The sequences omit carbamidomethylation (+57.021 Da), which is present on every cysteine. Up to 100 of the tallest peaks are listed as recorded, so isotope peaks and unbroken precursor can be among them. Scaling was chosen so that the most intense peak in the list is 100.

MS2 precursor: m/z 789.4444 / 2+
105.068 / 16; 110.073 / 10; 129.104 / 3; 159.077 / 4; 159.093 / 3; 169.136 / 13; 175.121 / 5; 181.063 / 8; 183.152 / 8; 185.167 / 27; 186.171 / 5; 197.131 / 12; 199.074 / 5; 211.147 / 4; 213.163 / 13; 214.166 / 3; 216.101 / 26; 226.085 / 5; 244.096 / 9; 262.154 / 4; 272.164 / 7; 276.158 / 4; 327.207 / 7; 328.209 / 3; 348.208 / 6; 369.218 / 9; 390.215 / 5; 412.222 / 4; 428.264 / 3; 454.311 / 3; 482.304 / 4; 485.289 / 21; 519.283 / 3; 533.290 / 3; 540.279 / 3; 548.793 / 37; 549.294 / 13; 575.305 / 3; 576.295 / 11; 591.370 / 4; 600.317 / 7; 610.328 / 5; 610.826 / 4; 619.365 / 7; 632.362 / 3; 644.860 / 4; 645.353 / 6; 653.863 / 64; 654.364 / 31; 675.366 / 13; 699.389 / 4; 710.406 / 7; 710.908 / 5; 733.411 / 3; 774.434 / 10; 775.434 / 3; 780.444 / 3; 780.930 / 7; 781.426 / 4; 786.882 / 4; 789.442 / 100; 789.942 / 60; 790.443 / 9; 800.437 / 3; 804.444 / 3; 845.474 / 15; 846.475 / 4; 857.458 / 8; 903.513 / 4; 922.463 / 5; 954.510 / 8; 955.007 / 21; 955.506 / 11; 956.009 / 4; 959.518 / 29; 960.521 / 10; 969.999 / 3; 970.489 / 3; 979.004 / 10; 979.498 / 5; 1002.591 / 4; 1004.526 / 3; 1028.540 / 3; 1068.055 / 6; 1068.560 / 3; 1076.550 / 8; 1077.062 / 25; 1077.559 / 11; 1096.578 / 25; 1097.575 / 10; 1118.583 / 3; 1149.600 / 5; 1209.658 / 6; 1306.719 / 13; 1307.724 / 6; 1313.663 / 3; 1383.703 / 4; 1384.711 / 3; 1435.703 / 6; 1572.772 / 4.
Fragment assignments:
110.073,Imm-H
159.077,b2
159.093,Imm-W
175.121,y1
183.152,LP-CO internal
211.147,LP internal
216.101,QS internal
262.154,y2
272.164,b3
348.208,PIH internal
369.218,b4
390.215,y3
454.311,a5
482.304,b5
533.290,PIHNA internal
540.279,y9-NH3 2+
548.793,y9 2+
549.294,y9 2+ isotope
576.295,y4
591.370,a6
619.365,b6
632.362,PIHNAV internal
644.860,y11-H2O 2+
645.353,y11-NH3 2+
653.863,y11 2+
654.364,y11 2+ isotope
675.366,y5
710.406,y12 2+
710.908,y12 2+ isotope
733.411,b7
774.434,y6
775.434,y6 isotope
780.930,prec-NH3 2+
781.426,prec-NH3 2+ isotope
789.442,prec 2+
789.942,prec 2+ isotope
790.443,prec 2+ 2nd isotope
804.444,b8
845.474,y7
846.475,y7 isotope
903.513,b9
959.518,y8
960.521,y8 isotope
1002.591,b10
1096.578,y9
1097.575,y9 isotope
1209.658,y10
1306.719,y11
1307.724,y11 isotope
Matches:
1. TGLPIHNAVVWQSR (secure, 99%)
Modified residues: none; Molecular formula: C71H112N22O19; Matched intensity: 64%; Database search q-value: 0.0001; Protein match: Glycerol kinase (glpK, A0AAW9JWY8); Residues: 94-107; Organism: Carnobacterium maltaromaticum; Order taken from the database: T1-G2

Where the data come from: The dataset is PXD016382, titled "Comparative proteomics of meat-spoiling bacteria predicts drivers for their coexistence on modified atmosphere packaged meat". Recorded for this sample: material: bacterial cells; medium: meat simulation medium; time: exponential growth phase. Peptides were generated by digestion with trypsin. Spectra from Q Exactive HF-X, fragmentation method HCD.